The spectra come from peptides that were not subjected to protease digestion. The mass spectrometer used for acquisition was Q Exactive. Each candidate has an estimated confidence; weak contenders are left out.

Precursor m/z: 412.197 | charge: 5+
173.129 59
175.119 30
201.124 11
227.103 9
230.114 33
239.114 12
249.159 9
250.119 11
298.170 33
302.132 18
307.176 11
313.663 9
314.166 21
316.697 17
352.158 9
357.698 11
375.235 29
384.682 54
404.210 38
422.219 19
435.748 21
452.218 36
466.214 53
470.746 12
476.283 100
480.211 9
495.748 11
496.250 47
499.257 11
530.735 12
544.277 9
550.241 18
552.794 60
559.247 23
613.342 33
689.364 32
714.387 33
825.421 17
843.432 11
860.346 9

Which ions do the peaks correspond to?
173.129 [a2] | 175.119 [y1] | 201.124 [b2] | 227.103 [internal PE] | 239.114 [internal TH] | 298.170 [y5-H2O^2] | 307.176 [y5^2] | 314.166 [y8^3] | 357.698 [y6^2] | 375.235 [y3] | 384.682 [b6^2] | 422.219 [y7^2] | 466.214 [b7^2] | 470.746 [y8^2] | 476.283 [y4] | 499.257 [y9^2] | 530.735 [b8^2] | 550.241 [b9-H2O^2] | 559.247 [b9^2] | 613.342 [y5] | 714.387 [y6] | 825.421 [y7-H2O] | 843.432 [y7]

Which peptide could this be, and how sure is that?
TVC(cam)RHNYEGPETHTSLR (90%)